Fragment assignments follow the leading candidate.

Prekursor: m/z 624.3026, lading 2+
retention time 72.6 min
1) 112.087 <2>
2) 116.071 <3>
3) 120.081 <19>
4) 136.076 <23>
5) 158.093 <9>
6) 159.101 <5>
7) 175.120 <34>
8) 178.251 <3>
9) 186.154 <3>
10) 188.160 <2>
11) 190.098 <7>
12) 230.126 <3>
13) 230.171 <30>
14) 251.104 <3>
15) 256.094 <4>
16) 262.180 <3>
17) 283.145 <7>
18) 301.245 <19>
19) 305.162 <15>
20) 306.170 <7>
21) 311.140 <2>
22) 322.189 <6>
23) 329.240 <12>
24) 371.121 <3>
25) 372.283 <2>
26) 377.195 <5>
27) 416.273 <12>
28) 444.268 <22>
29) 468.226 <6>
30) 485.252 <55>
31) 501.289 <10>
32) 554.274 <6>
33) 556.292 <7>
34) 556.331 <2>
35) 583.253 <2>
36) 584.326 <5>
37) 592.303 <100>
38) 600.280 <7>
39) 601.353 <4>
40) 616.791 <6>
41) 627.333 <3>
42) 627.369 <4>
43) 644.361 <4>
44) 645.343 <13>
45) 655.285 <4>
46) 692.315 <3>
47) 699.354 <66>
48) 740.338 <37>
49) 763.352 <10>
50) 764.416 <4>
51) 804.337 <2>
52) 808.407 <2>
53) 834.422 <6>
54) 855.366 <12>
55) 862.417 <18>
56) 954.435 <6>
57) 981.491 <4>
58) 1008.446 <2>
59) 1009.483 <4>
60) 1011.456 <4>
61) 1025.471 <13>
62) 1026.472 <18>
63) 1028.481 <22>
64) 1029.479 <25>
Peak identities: y1 +R (175.120); y2 +F (322.189); y3 +Y (485.252); y4 +D (600.280); y6 +GM(ox) (804.337); b1 +(tmt)-V (329.240); b2 +D (444.268); b3 +G (501.289); b5 +M(ox)D (763.352); y1-NH3 (158.093); y2-NH3 (305.162); y3-NH3 (468.226); y4-NH3 (583.253); y6-CH4SO (740.338); y7-CH4SO (855.366); b4-CH4SO (584.326); b5-CH4SO (699.354); b6-CH4SO (862.417); b7-CH4SO (1009.483); a1 (301.245); a2 (416.273); precursor-CH4SO(2+) (592.303); imm. R-NH3 (112.087); imm. F (120.081); imm. Y (136.076); tag ion (230.171)
Leading candidate: (tmt)-VDGM(ox)DYFR
How sure: 0.99
Mods: a TMT 6/10/11-plex tag on the N-terminus and oxidation on M4 | Bonds covered: 7 of 7 | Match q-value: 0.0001 | From protein: Glycolate oxidase iron-sulfur subunit (Dhaf_4384, B8FVI7) | Neutral mass: 1246.591 Da

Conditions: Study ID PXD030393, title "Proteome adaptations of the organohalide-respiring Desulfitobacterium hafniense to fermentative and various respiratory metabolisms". Sample from Desulfitobacterium hafniense DCB-2. The proteins had been digested by trypsin. Instrument = Orbitrap Fusion Lumos; fragmentation = HCD.